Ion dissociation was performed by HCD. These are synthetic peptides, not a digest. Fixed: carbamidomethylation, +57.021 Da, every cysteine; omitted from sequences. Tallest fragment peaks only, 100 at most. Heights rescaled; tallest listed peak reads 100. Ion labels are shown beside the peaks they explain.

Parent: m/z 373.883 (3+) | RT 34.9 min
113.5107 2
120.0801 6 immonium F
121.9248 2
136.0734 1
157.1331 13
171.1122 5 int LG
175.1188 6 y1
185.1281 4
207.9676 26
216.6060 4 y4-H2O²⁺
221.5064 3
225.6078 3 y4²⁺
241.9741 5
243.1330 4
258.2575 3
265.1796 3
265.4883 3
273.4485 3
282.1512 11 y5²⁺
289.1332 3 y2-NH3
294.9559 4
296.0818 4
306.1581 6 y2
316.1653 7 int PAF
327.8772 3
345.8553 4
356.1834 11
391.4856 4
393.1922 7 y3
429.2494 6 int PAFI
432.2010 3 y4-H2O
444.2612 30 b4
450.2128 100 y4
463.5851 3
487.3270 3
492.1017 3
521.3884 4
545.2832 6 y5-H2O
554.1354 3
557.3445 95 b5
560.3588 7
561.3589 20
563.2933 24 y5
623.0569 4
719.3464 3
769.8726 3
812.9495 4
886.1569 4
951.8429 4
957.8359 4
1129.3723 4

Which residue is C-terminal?
That is arginine (R).

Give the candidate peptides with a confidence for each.
KPAFILGSMR, almost certain, 99%

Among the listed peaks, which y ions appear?
y1, y2, y3, y4 and y5.